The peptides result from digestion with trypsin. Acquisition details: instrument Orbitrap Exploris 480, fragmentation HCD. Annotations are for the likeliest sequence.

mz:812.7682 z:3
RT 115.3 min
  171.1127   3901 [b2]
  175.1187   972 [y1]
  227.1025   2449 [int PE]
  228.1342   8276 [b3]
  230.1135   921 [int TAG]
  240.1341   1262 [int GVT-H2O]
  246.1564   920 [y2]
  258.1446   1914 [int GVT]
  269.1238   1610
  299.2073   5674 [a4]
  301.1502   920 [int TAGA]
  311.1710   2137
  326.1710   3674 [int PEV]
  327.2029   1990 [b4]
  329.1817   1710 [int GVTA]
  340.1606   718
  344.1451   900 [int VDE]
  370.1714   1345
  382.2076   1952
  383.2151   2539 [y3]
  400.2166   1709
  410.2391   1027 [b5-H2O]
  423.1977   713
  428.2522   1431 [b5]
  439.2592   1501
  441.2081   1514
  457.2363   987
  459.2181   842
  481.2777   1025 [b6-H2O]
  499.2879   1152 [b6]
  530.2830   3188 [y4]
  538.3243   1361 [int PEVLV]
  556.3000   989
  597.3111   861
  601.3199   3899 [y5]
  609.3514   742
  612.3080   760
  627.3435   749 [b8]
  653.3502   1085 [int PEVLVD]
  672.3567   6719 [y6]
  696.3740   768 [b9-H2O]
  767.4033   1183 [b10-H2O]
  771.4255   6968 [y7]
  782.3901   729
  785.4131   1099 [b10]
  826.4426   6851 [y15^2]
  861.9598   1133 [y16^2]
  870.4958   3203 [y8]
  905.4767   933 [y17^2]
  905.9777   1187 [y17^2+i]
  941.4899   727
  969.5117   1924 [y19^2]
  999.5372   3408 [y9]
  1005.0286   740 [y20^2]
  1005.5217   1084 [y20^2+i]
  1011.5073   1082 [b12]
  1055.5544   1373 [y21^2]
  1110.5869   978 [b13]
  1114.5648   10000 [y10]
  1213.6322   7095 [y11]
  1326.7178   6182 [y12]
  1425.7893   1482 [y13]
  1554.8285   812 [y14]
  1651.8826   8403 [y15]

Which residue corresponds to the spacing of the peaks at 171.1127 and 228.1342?
Observed 57.0215, residue mass 57.0215, matched to glycine (G).

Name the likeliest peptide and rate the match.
{"AVGVTAGASAPEVLVDEVVAAFHAR": "99%"}

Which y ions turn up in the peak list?
y1, y2, y3, y4, y5, y6, y7, y8, y9, y10, y11, y12, y13, y14, y15, y16, y17, y19, y20 and y21.

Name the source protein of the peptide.
4-hydroxy-3-methylbut-2-enyl diphosphate reductase (ispH, A1B842), residues 266 to 290.

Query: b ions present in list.
b2, b3, b4, b5, b6, b8, b10, b12 and b13.

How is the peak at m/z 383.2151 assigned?
mz=383.2151; ion=y3; description=the last 3 residues (HAR), charge 1+